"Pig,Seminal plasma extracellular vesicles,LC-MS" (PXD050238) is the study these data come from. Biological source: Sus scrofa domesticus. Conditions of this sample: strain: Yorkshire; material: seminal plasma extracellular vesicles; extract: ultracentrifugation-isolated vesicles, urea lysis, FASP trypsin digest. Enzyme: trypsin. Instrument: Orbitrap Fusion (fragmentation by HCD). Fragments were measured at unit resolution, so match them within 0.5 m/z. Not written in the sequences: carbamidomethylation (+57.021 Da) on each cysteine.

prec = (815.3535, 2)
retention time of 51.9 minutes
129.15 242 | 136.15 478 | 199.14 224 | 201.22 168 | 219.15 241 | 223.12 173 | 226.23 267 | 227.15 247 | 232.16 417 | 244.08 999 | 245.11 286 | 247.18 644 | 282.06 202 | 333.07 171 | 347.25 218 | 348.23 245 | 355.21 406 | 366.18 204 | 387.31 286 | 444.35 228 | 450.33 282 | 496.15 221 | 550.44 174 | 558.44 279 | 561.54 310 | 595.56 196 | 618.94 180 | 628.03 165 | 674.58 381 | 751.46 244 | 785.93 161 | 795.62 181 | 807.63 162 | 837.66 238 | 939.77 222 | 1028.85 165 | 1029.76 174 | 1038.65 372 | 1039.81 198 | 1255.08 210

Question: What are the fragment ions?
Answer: y2 at 244.08; y4 at 444.35; y5 at 558.44; y10++ at 628.03; b2 at 247.18; y1-H2O at 129.15; y2-H2O at 226.23; y10-H2O++ at 618.94; a2 at 219.15; a3 at 348.23; Y immonium at 136.15

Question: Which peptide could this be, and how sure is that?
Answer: MDEPECYFNSLPK (99%)

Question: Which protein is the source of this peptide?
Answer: Kynurenine--oxoglutarate transaminase 3 (KYAT3, A0A8D1N135), residues 422 to 434 (other genes whose proteins hold it: 8).

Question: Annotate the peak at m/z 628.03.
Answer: The m/z 628.03 peak is y10++, meaning the last 10 residues (PECYFNSLPK), charge 2+.

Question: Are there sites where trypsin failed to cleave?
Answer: There are none.

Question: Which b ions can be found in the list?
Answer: b2.